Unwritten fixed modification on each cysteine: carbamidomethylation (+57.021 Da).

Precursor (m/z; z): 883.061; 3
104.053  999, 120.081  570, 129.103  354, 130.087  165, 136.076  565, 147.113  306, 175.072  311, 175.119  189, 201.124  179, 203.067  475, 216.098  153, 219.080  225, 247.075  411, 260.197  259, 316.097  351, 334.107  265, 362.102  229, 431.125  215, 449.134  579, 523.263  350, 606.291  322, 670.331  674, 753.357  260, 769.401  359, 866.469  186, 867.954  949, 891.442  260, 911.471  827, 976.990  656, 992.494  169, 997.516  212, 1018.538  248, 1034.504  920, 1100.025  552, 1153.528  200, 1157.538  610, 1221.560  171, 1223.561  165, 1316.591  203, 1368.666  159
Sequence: DSMDMDMSPLRPQNYLFGCELK, probability 99%
Molecular formula: C112H175N29O37S4 | Theoretical neutral mass: 2646.1587 Da | Share of listed intensity explained: 76% | Cleavages seen: 12 of 21 | Protein's organism: Homo sapiens
Interpreted peaks:
104.053  999 = immonium M, 120.081  570 = immonium F, 129.103  354 = y1-H2O, 130.087  165 = y1-NH3, 136.076  565 = immonium Y, 147.113  306 = y1, 175.072  311 = a2, 175.119  189 = ?, 201.124  179 = ?, 203.067  475 = b2, 216.098  153 = ?, 219.080  225 = SM internal, 247.075  411 = MD internal, 260.197  259 = y2, 316.097  351 = b3-H2O, 334.107  265 = b3, 362.102  229 = DMD internal, 431.125  215 = b4-H2O, 449.134  579 = b4, 523.263  350 = ?, 606.291  322 = y5, 670.331  674 = ?, 753.357  260 = y6, 769.401  359 = ?, 866.469  186 = ?, 867.954  949 = y14++, 891.442  260 = ?, 911.471  827 = y15++, 976.990  656 = y16++, 992.494  169 = ?, 997.516  212 = ?, 1018.538  248 = ?, 1034.504  920 = y17++, 1100.025  552 = y18++, 1153.528  200 = ?, 1157.538  610 = y19++, 1221.560  171 = ?, 1223.561  165 = ?, 1316.591  203 = ?, 1368.666  159 = y11

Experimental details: The sample was taken from Homo sapiens. The sample: material: kidney tissue; method: LC-MS/MS, Q Exactive HF. Which fragmentation method? HCD.